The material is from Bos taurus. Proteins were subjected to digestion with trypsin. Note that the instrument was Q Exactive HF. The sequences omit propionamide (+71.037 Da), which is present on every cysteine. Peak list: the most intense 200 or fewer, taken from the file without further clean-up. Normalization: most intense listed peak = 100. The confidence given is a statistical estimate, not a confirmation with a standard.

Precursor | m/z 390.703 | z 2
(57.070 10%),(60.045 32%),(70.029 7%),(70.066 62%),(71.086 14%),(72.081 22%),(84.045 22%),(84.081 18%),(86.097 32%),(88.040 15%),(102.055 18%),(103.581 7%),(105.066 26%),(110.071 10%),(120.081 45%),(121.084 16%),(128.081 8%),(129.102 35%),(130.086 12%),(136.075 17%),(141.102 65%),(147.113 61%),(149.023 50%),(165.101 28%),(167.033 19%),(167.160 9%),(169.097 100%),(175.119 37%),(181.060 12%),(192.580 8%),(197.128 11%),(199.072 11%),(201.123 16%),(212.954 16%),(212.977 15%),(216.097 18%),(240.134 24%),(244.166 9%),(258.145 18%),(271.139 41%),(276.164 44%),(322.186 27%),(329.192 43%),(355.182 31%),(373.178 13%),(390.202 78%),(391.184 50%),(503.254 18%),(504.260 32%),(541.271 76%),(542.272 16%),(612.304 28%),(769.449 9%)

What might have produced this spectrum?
{"APAPDGPR": "95%"}

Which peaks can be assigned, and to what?
y1 +R = 175.119; y3 +GP = 329.192; y5 +PD = 541.271; y5 2+ = 271.139; y6 +A = 612.304; y7 2+ +P = 355.182; b2 +AP = 169.097; b3 +A = 240.134; a2 = 141.102; imm. P = 70.066; imm. D = 88.040; y5 isotope = 542.272

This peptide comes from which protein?
Patatin like phospholipase domain containing 6 (PNPLA6, F1MJZ8), residues 87 to 94.

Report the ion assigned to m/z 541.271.
m/z 541.271 is labelled y5, which refers to the last 5 residues (PDGPR), charge 1+.